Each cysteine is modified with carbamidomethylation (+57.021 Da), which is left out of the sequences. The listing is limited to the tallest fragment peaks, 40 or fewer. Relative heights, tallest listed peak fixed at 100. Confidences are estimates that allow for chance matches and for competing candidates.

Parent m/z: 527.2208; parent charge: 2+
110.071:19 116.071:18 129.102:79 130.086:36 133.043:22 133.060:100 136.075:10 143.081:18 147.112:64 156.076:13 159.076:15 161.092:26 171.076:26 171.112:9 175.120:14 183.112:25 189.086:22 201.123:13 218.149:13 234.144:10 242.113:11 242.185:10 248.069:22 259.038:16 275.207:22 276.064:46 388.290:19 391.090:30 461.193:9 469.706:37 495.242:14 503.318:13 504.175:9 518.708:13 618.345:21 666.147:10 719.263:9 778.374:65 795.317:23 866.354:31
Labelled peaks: 147.112 (y_1), 275.207 (y_2), 388.290 (y_3), 503.318 (y_4), 618.345 (y_5), 778.374 (y_6), 469.706 (y_7^2), 276.064 (b_2), 666.147 (b_5), 129.102 (y_1-H2O), 130.086 (y_1-NH3), 461.193 (y_7-NH3^2), 248.069 (a_2), 518.708 (p-NH3^2), 391.090 (int. CDD), 504.175 (int. CDDL), 133.043 (immonium C(cam))
Putative peptide: DCCDDLKK - 0.99
Modified residues: only the fixed ones
Formula: C40H68N12O17S2
Precursor error: +0.3 ppm
Intensity explained: 52%
Cleavages seen: 7 of 7
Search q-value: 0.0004
Neutral mass: 1052.427 Da
Residues the ladder does not order: none

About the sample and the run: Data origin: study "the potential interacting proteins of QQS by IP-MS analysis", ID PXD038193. Derived from Arabidopsis thaliana. The sample: material: anthers; time: flower stage 12-15; genotype: QQS overexpression (35S:QQS-Flag); extract: anti-FLAG immunoprecipitation. Cleavage enzyme: trypsin. For these measurements the instrument was LTQ and fragmentation was done by HCD.